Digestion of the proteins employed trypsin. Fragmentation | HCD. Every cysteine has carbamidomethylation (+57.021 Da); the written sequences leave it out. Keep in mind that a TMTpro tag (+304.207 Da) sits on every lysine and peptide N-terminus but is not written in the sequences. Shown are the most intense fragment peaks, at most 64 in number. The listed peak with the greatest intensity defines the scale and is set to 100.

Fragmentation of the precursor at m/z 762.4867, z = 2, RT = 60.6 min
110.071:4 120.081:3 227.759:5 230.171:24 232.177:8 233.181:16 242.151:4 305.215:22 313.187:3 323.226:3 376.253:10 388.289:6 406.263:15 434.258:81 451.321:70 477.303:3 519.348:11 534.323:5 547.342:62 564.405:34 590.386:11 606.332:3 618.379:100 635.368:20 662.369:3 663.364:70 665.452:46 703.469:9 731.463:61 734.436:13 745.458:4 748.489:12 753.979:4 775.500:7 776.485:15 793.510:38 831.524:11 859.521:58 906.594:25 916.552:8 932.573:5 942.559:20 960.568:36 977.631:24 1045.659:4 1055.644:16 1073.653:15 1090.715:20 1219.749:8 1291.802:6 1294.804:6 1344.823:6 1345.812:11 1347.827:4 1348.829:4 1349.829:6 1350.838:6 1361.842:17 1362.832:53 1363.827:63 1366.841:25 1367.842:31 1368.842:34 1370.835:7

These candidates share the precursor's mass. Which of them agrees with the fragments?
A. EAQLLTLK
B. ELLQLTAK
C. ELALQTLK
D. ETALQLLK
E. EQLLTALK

C; ELALQTLK. b and y ions matched to peaks: 8 for A, 6 for B, 14 for C, 7 for D and 6 for E.

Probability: 0.99
Peaks accounted for:
* 618.379 = b3
* 434.258 = b1
* 451.321 = y1
* 547.342 = b2
* 731.463 = b4
* 859.521 = b5
* 665.452 = y3
* 793.510 = y4
* 960.568 = b6
* 564.405 = y2
* 906.594 = y5
* 977.631 = y6
* 305.215 = cleaved tag
* 942.559 = b6-H2O
* 1090.715 = y7
* 1055.644 = b7-H2O
* 1073.653 = b7
* 776.485 = y4-NH3
* 406.263 = a1
* 590.386 = a3
* 831.524 = a5
* 519.348 = a2
* 703.469 = a4
* 775.500 = y4-H2O
* 932.573 = a6
* 753.979 = precursor-NH3++
* 242.151 = internal LQ
* 1045.659 = a7
* 313.187 = internal ALQ